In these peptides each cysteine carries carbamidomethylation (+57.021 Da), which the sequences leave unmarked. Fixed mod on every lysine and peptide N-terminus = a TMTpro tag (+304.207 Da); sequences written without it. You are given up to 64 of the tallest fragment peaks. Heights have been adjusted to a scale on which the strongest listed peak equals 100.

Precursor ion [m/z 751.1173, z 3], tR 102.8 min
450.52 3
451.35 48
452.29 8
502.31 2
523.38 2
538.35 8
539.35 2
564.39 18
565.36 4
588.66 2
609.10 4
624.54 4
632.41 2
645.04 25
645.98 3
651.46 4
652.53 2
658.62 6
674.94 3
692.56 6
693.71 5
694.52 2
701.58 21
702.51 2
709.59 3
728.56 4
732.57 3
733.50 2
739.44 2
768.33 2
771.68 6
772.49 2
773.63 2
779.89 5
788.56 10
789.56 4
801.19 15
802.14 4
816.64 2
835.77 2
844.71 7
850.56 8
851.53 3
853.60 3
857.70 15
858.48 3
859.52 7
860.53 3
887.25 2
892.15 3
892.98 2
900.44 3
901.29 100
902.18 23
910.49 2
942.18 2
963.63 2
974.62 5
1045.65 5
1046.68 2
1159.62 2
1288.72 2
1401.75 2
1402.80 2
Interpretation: TILGVAWNEITGQIK (99%)
Chemical formula: C91[13C]14H173N21[15N]4O28
Precursor error: +3.0 ppm
Backbone bonds with an ion: 8 of 14
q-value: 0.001
Protein: Ufm1-specific protease 2 (UFSP2, Q9NUQ7)
Residues the ladder does not order: T1-L3, G4-V5, N8-E9, T11-Q13
Assignments: {"451.35": "y1", "452.29": "y1 iso1", "523.38": "b7++", "564.39": "y2", "565.36": "y2 iso1", "632.41": "b3", "645.04": "b9++", "701.58": "b10++", "788.56": "b5", "789.56": "b5 iso1", "850.56": "y5", "851.53": "y5 iso1", "859.52": "b6", "860.53": "b6 iso1", "892.15": "b14-H2O++", "901.29": "b14++", "963.63": "y6", "1045.65": "b7", "1046.68": "b7 iso1", "1288.72": "b9"}

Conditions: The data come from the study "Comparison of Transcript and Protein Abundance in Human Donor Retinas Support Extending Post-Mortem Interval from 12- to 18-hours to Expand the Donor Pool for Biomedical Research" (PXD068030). Source species: Homo sapiens. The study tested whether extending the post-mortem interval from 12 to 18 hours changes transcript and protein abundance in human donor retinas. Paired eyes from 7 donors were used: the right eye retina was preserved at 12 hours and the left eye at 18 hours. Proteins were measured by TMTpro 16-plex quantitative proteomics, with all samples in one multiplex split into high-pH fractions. Sample details: material: retina (macular punch inferior to fovea); mixed in multiplex: post-mortem interval 12 h and 18 h, 7 donors; fraction: high pH fraction 35% acetonitrile. Proteolysis was carried out with trypsin. MS instrument: Orbitrap Eclipse | fragmentation: CID. MS2 resolution: low (0.5 m/z tolerance).